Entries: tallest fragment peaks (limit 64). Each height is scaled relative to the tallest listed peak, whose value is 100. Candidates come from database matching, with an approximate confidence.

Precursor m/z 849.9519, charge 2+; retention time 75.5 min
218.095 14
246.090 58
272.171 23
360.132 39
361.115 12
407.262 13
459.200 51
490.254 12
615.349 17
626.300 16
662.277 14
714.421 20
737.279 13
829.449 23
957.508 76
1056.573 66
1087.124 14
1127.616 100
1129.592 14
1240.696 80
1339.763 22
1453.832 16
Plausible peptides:
  NMNVLAVQDVSQKPR, probability 0.99
Modifications: none; Theoretical neutral mass: 1697.8883 Da; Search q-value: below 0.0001; Organism: Aquifex aeolicus; Precursor neutral mass: 1697.889 Da
What each peak is:
- y2, 272.171
- y5, 615.349
- y6, 714.421
- y7, 829.449
- y8, 957.508
- y9, 1056.573
- y10, 1127.616
- y11, 1240.696
- y12, 1339.763
- b2, 246.090
- b3, 360.132
- b4, 459.200
- b6-NH3, 626.300
- a2, 218.095

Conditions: Organism: Aquifex aeolicus. Sample conditions: strain: VF5; material: cells; medium: SME mineral medium with thiosulfate under H2/CO2; time: late exponential phase; extract: total protein extract (5% SDS), S-Trap digestion. Protease for the digest: trypsin. The peptide ions were fragmented by HCD; the mass spectrometer was Q Exactive.